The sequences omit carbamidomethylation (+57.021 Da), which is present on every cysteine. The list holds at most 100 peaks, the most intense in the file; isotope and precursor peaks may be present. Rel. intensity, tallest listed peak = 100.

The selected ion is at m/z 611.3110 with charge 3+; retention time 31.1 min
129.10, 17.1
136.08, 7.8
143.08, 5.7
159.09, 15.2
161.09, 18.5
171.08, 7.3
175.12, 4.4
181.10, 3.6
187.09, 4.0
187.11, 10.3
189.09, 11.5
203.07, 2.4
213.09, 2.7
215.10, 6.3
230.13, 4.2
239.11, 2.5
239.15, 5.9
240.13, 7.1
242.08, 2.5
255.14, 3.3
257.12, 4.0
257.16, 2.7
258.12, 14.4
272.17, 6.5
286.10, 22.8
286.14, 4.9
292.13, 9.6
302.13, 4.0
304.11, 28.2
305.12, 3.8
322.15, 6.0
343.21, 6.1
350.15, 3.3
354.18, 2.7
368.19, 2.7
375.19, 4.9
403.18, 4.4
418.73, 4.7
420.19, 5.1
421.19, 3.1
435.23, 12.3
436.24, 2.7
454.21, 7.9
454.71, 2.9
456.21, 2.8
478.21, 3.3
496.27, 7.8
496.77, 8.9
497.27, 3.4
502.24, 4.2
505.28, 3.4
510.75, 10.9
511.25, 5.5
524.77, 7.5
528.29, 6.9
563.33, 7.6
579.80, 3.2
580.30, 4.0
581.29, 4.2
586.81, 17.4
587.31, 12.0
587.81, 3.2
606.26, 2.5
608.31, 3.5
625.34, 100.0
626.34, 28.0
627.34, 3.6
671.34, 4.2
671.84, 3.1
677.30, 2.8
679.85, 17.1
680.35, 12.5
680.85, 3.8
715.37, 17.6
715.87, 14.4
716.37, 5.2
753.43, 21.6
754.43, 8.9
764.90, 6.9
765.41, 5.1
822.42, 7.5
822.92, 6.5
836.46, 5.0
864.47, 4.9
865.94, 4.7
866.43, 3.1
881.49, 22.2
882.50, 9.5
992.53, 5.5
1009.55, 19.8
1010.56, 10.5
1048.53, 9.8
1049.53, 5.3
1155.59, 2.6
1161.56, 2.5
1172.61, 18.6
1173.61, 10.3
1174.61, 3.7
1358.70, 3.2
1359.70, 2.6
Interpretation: SSN[+0.9840]LAWYQQKPGQAPR
Certainty: 90%
Could also be: -
PTMs: deamidation on N3; Chemical formula: C81H122N24O25; Calculated monoisotopic mass: 1830.9013 Da; Error: +5.4 ppm; Backbone bonds with an ion: 11 of 15; Order not fixed by the main ion series: S1-L4, G12-Q13
Fragment matches:
- imm(Y), 136.08
- imm(W), 159.09
- y1, 175.12
- int. SN[+0.9840], 203.07
- int. AW-CO, 230.13
- y2-NH3, 255.14
- int. QQ, 257.12
- int. QK, 257.16
- int. AW, 258.12
- y2, 272.17
- int. YQ, 292.13
- int. WY-CO, 322.15
- y3, 343.21
- int. WY, 350.15
- int. PGQA, 354.18
- a4, 375.19
- b4, 403.18
- int. YQQ, 420.19
- int. AWY, 421.19
- b5-H2O, 456.21
- int. WYQ, 478.21
- y9-NH3++, 496.77
- y9-NH3++ iso1, 497.27
- y9++, 505.28
- y5, 528.29
- y10++, 586.81
- y10++ iso1, 587.31
- y10++ iso2, 587.81
- int. WYQQ, 606.26
- y6-NH3, 608.31
- y6, 625.34
- y6 iso1, 626.34
- y6 iso2, 627.34
- y11-NH3++, 671.34
- y11-NH3++ iso1, 671.84
- y11++, 679.85
- y11++ iso1, 680.35
- y11++ iso2, 680.85
- y12++, 715.37
- y12++ iso1, 715.87
- y12++ iso2, 716.37
- y7, 753.43
- y7 iso1, 754.43
- y8-NH3, 864.47
- y8, 881.49
- y8 iso1, 882.50
- y9-NH3, 992.53
- y9, 1009.55
- y9 iso1, 1010.56
- y10-NH3, 1155.59
- y10, 1172.61
- y10 iso1, 1173.61
- y11, 1358.70
- y11 iso1, 1359.70

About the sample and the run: Sample species: Homo sapiens. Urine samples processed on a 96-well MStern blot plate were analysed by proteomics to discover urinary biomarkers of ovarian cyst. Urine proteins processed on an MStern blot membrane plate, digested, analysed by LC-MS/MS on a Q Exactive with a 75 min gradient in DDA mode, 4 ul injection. Recorded for this sample: material: urine; method: MStern blot, Q Exactive, 75 min gradient, DDA. Frag. method: HCD.